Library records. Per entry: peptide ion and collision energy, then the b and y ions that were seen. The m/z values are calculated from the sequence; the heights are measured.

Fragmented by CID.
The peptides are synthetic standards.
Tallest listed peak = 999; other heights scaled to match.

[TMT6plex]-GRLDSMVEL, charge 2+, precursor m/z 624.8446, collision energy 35
[287.192,50] <b1>;
[336.206,490] <b4²⁺>;
[360.213,20] <y3>;
[379.722,50] <b5²⁺>;
[443.293,20] <b2>;
[445.242,180] <b6²⁺>;
[481.752,80] <y8²⁺>;
[494.776,340] <b7²⁺>;
[556.377,10] <b3>;
[559.297,999] <b8²⁺>;
[578.285,20] <y5>;
[671.404,90] <b4>;
[758.436,10] <b5>;
[806.396,10] <y7>;
[889.476,70] <b6>;
[988.545,110] <b7>;
[1117.587,20] <b8>

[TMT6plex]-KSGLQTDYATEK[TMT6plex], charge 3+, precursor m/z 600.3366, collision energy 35
[303.687,63] <y3²⁺>;
[308.205,21] <b4²⁺>;
[339.205,11] <y4²⁺>;
[358.265,32] <b1>;
[372.234,74] <b5²⁺>;
[376.276,694] <y1>;
[420.737,63] <y5²⁺>;
[422.758,63] <b6²⁺>;
[445.297,32] <b2>;
[478.250,21] <y6²⁺>;
[480.272,326] <b7²⁺>;
[502.319,53] <b3>;
[505.318,442] <y2>;
[528.774,95] <y7²⁺>;
[561.803,683] <b8²⁺>;
[592.803,21] <y8²⁺>;
[606.366,431] <y3>;
[615.403,126] <b4>;
[647.846,547] <b10²⁺>;
[649.346,95] <y9²⁺>;
[677.403,368] <y4>;
[712.367,999] <b11²⁺>;
[721.372,32] <y11²⁺>;
[743.461,95] <b5>;
[840.466,158] <y5>;
[844.509,32] <b6>;
[955.493,42] <y6>;
[959.536,95] <b7>;
[1056.541,21] <y7>;
[1122.599,42] <b8>

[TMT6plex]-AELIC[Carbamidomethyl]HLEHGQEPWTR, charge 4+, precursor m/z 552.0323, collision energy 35
[175.119,40] <y1>;
[276.167,70] <y2>;
[280.153,260] <y4²⁺>;
[301.207,10] <b1>;
[337.498,10] <y8³⁺>;
[380.512,20] <y9³⁺>;
[430.250,180] <b2>;
[437.214,40] <y7²⁺>;
[444.903,170] <b9³⁺>;
[462.246,130] <y3>;
[463.910,330] <b10³⁺>;
[477.257,130] <b6²⁺>;
[505.744,120] <y8²⁺>;
[506.596,999] <b11³⁺>;
[517.237,310] <y12³⁺>;
[533.799,130] <b7²⁺>;
[543.334,629] <b3>;
[559.299,909] <y4>;
[570.265,50] <y9²⁺>;
[581.961,120] <b13³⁺>;
[592.626,130] <y14³⁺>;
[598.321,350] <b8²⁺>;
[626.807,200] <y10²⁺>;
[635.641,10] <y15³⁺>;
[643.987,20] <b14³⁺>;
[656.418,370] <b4>;
[666.850,529] <b9²⁺>;
[677.670,50] <b15³⁺>;
[688.341,290] <y5>;
[695.361,859] <b10²⁺>;
[759.390,210] <b11²⁺>;
[775.352,509] <y12²⁺>;
[816.449,210] <b5>;
[823.912,360] <b12²⁺>;
[831.894,50] <y13²⁺>;
[873.421,110] <y7>;
[953.508,20] <b6>;
[1010.480,20] <y8>;
[1066.592,20] <b7>;
[1139.523,30] <y9>;
[1195.634,30] <b8>

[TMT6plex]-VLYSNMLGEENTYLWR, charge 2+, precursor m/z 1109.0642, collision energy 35
[329.239,214] <b1>;
[361.198,48] <y2>;
[442.323,500] <b2>;
[474.282,190] <y3>;
[605.386,428] <b3>;
[637.346,119] <y4>;
[640.817,71] <y10²⁺>;
[692.418,190] <b4>;
[738.393,190] <y5>;
[763.359,95] <y12²⁺>;
[806.461,428] <b5>;
[852.436,714] <y6>;
[937.501,999] <b6>;
[944.949,143] <y15²⁺>;
[981.479,690] <y7>;
[1050.586,714] <b7>;
[1167.543,785] <y9>;
[1236.650,404] <b9>;
[1280.627,690] <y10>;
[1365.692,428] <b10>;
[1411.667,285] <y11>;
[1479.735,166] <b11>;
[1525.710,214] <y12>;
[1580.783,166] <b12>;
[1612.742,380] <y13>;
[1743.846,166] <b13>;
[1775.806,547] <y14>;
[1856.930,95] <b14>;
[1888.890,547] <y15>

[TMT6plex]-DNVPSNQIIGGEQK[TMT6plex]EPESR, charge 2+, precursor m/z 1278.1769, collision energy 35
[459.240,150] <b2>;
[488.246,150] <y4>;
[558.308,240] <b3>;
[617.289,40] <y5>;
[655.361,10] <b4>;
[729.891,10] <y11²⁺>;
[742.393,20] <b5>;
[850.462,20] <y13²⁺>;
[856.436,70] <b6>;
[907.484,30] <y14²⁺>;
[951.000,10] <y15²⁺>;
[970.036,20] <b14²⁺>;
[974.547,70] <y6>;
[984.495,180] <b7>;
[999.526,569] <y16²⁺>;
[1034.557,80] <b15²⁺>;
[1049.061,80] <y17²⁺>;
[1097.579,440] <b8>;
[1102.605,190] <y7>;
[1106.082,999] <y18²⁺>;
[1147.605,50] <b17²⁺>;
[1191.121,100] <b18²⁺>;
[1210.663,220] <b9>;
[1231.648,40] <y8>;
[1288.669,70] <y9>;
[1324.706,20] <b11>;
[1345.691,490] <y10>;
[1453.748,130] <b12>;
[1458.775,260] <y11>;
[1571.859,100] <y12>;
[1581.807,30] <b13>;
[1699.918,40] <y13>;
[1813.961,30] <y14>;
[1900.993,30] <y15>;
[1939.065,50] <b14>;
[1998.045,420] <y16>

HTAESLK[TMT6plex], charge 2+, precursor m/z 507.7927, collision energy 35
[239.114,410] <b2>;
[263.616,10] <b5²⁺>;
[310.151,40] <b3>;
[353.221,10] <y4²⁺>;
[376.276,320] <y1>;
[388.739,20] <y5²⁺>;
[439.194,210] <b4>;
[489.360,539] <y2>;
[526.226,70] <b5>;
[576.392,300] <y3>;
[639.310,100] <b6>;
[705.434,230] <y4>;
[776.472,999] <y5>;
[877.519,260] <y6>

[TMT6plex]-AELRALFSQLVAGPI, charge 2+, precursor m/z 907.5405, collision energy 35
[286.176,30] <y3>;
[430.250,45] <b2>;
[456.282,15] <y5>;
[515.816,30] <b7²⁺>;
[543.334,15] <b3>;
[559.332,15] <b8²⁺>;
[569.366,15] <y6>;
[623.361,209] <b9²⁺>;
[679.903,567] <b10²⁺>;
[692.919,45] <y13²⁺>;
[697.424,60] <y7>;
[699.435,45] <b4>;
[729.438,910] <b11²⁺>;
[757.440,119] <y14²⁺>;
[764.956,790] <b12²⁺>;
[770.472,104] <b5>;
[784.456,194] <y8>;
[793.467,865] <b13²⁺>;
[841.993,999] <b14²⁺>;
[883.556,104] <b6>;
[931.525,30] <y9>;
[1030.625,75] <b7>;
[1117.657,30] <b8>;
[1245.715,89] <b9>;
[1271.747,30] <y12>;
[1358.799,104] <b10>;
[1384.831,45] <y13>;
[1457.868,149] <b11>;
[1513.874,30] <y14>;
[1528.905,75] <b12>;
[1585.926,134] <b13>

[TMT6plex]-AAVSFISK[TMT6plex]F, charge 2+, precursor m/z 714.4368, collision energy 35
[301.207,340] <b1>;
[372.244,549] <b2>;
[471.313,539] <b3>;
[523.344,160] <y2>;
[558.345,330] <b4>;
[610.376,559] <y3>;
[631.897,959] <b8²⁺>;
[705.413,350] <b5>;
[723.460,300] <y4>;
[818.497,390] <b6>;
[870.529,320] <y5>;
[905.529,140] <b7>;
[957.561,999] <y6>;
[1056.629,360] <y7>;
[1127.666,370] <y8>

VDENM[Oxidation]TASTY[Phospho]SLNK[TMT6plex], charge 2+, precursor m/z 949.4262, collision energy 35
[344.145,30] <b3>;
[376.276,310] <y1>;
[458.188,30] <b4>;
[490.319,280] <y2>;
[561.276,30] <y7²⁺>;
[603.403,110] <y3>;
[605.224,100] <b5>;
[647.318,30] <y9²⁺>;
[690.435,440] <y4>;
[706.271,70] <b6>;
[777.308,400] <b7>;
[842.379,250] <y12²⁺>;
[864.340,170] <b8>;
[899.892,220] <y13²⁺>;
[933.464,559] <y5>;
[965.388,30] <b9>;
[1034.512,270] <y6>;
[1121.544,999] <y7>;
[1192.581,300] <y8>;
[1208.418,90] <b10>;
[1293.629,260] <y9>;
[1295.450,60] <b11>;
[1408.534,60] <b12>;
[1440.664,30] <y10>;
[1522.577,50] <b13>;
[1554.707,30] <y11>

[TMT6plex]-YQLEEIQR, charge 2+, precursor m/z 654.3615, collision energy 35
[303.178,50] <y2>;
[337.677,10] <y5²⁺>;
[393.234,240] <b1>;
[394.219,40] <y6²⁺>;
[416.262,539] <y3>;
[521.292,310] <b2>;
[545.304,689] <y4>;
[634.376,210] <b3>;
[674.347,120] <y5>;
[763.419,649] <b4>;
[787.431,230] <y6>;
[892.461,999] <b5>;
[915.489,330] <y7>;
[1005.545,440] <b6>;
[1133.604,360] <b7>

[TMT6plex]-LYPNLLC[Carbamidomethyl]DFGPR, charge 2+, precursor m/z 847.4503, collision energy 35
[272.172,10] <y2>;
[329.193,20] <y3>;
[343.254,330] <b1>;
[376.163,60] <y6²⁺>;
[476.262,999] <y4>;
[489.247,20] <y8²⁺>;
[506.318,450] <b2>;
[546.269,40] <y9²⁺>;
[591.289,30] <y5>;
[594.795,30] <y10²⁺>;
[603.370,10] <b3>;
[676.327,50] <y11²⁺>;
[717.413,80] <b4>;
[751.319,70] <y6>;
[830.497,140] <b5>;
[864.403,70] <y7>;
[943.581,120] <b6>;
[977.487,60] <y8>;
[1091.530,50] <y9>;
[1103.612,40] <b7>;
[1188.583,939] <y10>;
[1218.639,859] <b8>;
[1351.646,360] <y11>;
[1365.707,60] <b9>;
[1422.729,40] <b10>;
[1519.782,30] <b11>

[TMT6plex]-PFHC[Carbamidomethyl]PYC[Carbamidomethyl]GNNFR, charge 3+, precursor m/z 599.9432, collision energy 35
[175.119,10] <y1>;
[306.179,200] <b3²⁺>;
[322.187,40] <y2>;
[327.223,10] <b1>;
[384.166,30] <y6²⁺>;
[386.194,539] <b4²⁺>;
[434.720,40] <b5²⁺>;
[436.230,40] <y3>;
[465.698,110] <y7²⁺>;
[474.291,490] <b2>;
[514.224,829] <y8²⁺>;
[516.252,290] <b6²⁺>;
[550.273,150] <y4>;
[607.295,430] <y5>;
[611.350,999] <b3>;
[662.769,90] <y10²⁺>;
[681.800,100] <b9²⁺>;
[738.821,130] <b10²⁺>;
[767.325,899] <y6>;
[771.381,729] <b4>;
[812.355,100] <b11²⁺>;
[930.389,260] <y7>;
[1027.441,929] <y8>;
[1031.497,20] <b6>;
[1187.472,50] <y9>